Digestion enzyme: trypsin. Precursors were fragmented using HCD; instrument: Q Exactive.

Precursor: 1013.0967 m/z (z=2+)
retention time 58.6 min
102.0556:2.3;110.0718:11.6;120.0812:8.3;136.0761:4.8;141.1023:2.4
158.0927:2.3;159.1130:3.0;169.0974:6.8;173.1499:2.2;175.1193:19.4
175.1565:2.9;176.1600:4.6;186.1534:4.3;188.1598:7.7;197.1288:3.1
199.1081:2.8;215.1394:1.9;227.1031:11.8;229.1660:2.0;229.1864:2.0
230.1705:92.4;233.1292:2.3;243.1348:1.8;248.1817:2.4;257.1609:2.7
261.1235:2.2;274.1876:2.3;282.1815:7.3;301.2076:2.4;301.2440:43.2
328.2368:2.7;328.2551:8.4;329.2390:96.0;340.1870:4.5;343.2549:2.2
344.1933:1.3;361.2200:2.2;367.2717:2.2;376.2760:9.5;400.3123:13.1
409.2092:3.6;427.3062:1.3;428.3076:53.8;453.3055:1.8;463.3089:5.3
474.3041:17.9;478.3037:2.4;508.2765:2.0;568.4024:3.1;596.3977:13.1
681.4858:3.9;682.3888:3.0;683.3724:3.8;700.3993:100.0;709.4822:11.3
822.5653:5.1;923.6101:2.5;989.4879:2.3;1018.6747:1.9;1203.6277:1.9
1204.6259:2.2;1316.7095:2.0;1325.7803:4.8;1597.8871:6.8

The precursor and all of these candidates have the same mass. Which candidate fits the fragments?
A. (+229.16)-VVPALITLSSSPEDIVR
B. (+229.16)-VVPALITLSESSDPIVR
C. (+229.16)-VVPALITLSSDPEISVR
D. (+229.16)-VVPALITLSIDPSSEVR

C; (+229.16)-VVPALITLSSDPEISVR.

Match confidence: 99%
Matched peaks:
y(1)+ 175.12
y(2)+ 274.19
y(3)+ 361.22
y(4)+ 474.30
y(6)+ 700.40
y(9)+ 989.49
y(11)+ 1203.63
y(12)+ 1316.71
y(15)+ 1597.89
b(1)+ 329.24
b(2)+ 428.31
b(4)+ 596.40
b(5)+ 709.48
b(6)+ 822.57
b(7)+ 923.61
b(11)+ 1325.78
y(1)-NH3+ 158.09
y(2)-NH3+ 257.16
y(3)-NH3+ 344.19
y(6)-H2O+ 682.39
y(6)-NH3+ 683.37
a(1)+ 301.24
a(2)+ 400.31
a(4)+ 568.40
a(5)+ 681.49
internal PA-CO 141.10
internal PA 169.10
internal VP 197.13
internal PE-CO 199.11
internal IT 215.14
internal PE 227.10
internal EI 243.13
internal PAL 282.18
internal PEI 340.19
immonium E 102.06
intact tag 230.17
y(11)+ isotope 1204.63